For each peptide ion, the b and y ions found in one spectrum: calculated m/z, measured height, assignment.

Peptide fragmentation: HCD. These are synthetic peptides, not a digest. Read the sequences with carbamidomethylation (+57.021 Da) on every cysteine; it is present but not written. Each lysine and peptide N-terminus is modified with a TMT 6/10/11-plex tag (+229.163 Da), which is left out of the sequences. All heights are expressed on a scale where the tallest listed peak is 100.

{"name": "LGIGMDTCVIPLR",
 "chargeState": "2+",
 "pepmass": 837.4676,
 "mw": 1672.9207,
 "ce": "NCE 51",
 "moz": [175.119, 288.203, 343.254, 385.256, 400.276, 498.340, 513.360, 570.381, 597.408, 701.422, 757.439, 816.449, 858.487, 917.496, 1077.527],
 "rel": [100, 7, 63, 37, 90, 7, 37, 67, 4, 14, 3, 56, 8, 6, 3],
 "assignment": ["y1", "y2", "b1", "y3", "b2", "y4", "b3", "b4", "y5", "b5", "y6", "b6", "y7", "b7", "b8"]}

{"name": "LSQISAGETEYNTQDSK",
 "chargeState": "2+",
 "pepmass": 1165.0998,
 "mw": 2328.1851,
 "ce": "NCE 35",
 "moz": [343.254, 376.276, 430.286, 463.308, 558.345, 578.335, 671.429, 706.393, 758.461, 807.441, 829.498, 886.520, 921.484, 1015.562, 1084.547, 1116.610, 1213.590, 1245.652, 1314.637, 1408.716, 1443.680, 1500.702, 1522.759, 1571.739, 1623.806, 1658.771, 1771.855, 1866.892],
 "rel": [41, 34, 29, 100, 75, 22, 41, 16, 33, 19, 17, 12, 19, 19, 19, 8, 8, 12, 15, 9, 6, 12, 8, 8, 5, 12, 5, 4],
 "assignment": ["b1", "y1", "b2", "y2", "b3", "y3", "b4", "y4", "b5", "y5", "b6", "b7", "y6", "b8", "y7", "b9", "y8", "b10", "y9", "b11", "y10", "y11", "b12", "y12", "b13", "y13", "y14", "b15"]}

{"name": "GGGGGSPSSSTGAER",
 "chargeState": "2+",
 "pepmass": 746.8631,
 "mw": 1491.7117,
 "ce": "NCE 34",
 "moz": [175.119, 287.192, 304.162, 344.213, 401.235, 432.220, 458.256, 515.278, 602.310, 707.332, 786.394, 873.426, 891.417, 960.458, 978.449, 1035.470, 1061.506, 1092.492, 1118.528, 1149.513, 1189.565, 1206.535, 1318.607],
 "rel": [100, 13, 5, 9, 5, 10, 10, 17, 62, 6, 15, 22, 27, 11, 6, 9, 12, 9, 12, 11, 13, 11, 34],
 "assignment": ["y1", "b1", "y2", "b2", "b3", "y4", "b4", "b5", "b6", "y7", "b8", "b9", "y9", "b10", "y10", "y11", "b11", "y12", "b12", "y13", "b13", "y14", "b14"]}

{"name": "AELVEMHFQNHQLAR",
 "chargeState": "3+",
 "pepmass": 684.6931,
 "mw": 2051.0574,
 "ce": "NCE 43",
 "moz": [175.119, 246.156, 301.207, 359.240, 430.250, 487.299, 520.276, 543.334, 624.358, 642.402, 657.839, 738.401, 771.445, 866.459, 902.485, 1013.528, 1150.586, 1281.627],
 "rel": [34, 5, 11, 5, 53, 16, 6, 81, 17, 60, 5, 17, 100, 23, 29, 24, 6, 5],
 "assignment": ["y1", "y2", "b1", "y3", "b2", "y4", "b7(2+)", "b3", "y5", "b4", "b9(2+)", "y6", "b5", "y7", "b6", "y8", "y9", "y10"]}

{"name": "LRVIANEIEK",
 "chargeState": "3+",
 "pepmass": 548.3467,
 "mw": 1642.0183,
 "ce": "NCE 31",
 "moz": [250.181, 253.163, 299.716, 309.705, 343.254, 356.258, 376.276, 391.776, 448.798, 505.318, 513.319, 569.861, 618.402, 634.382, 711.508, 747.445, 861.488, 932.525, 1025.630, 1045.609, 1144.677],
 "rel": [7, 1, 3, 6, 2, 6, 36, 8, 21, 100, 94, 42, 47, 25, 2, 13, 9, 7, 19, 2, 2],
 "assignment": ["b2(2+)", "y2(2+)", "b3(2+)", "y3(2+)", "b1", "b4(2+)", "y1", "b5(2+)", "b6(2+)", "y2", "b7(2+)", "b8(2+)", "y3", "b9(2+)", "b4", "y4", "y5", "y6", "b7", "y7", "y8"]}

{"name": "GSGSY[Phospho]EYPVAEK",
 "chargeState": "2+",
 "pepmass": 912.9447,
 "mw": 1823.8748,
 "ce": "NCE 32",
 "moz": [287.192, 374.224, 376.276, 431.245, 505.318, 518.277, 576.355, 675.424, 761.307, 772.477, 890.349, 935.540, 1053.413, 1064.583, 1249.534, 1320.571, 1449.614, 1451.666],
 "rel": [23, 30, 85, 16, 39, 10, 57, 7, 7, 100, 33, 27, 58, 8, 21, 11, 17, 9],
 "assignment": ["b1", "b2", "y1", "b3", "y2", "b4", "y3", "y4", "b5", "y5", "b6", "y6", "b7", "y7", "b9", "b10", "b11", "y10"]}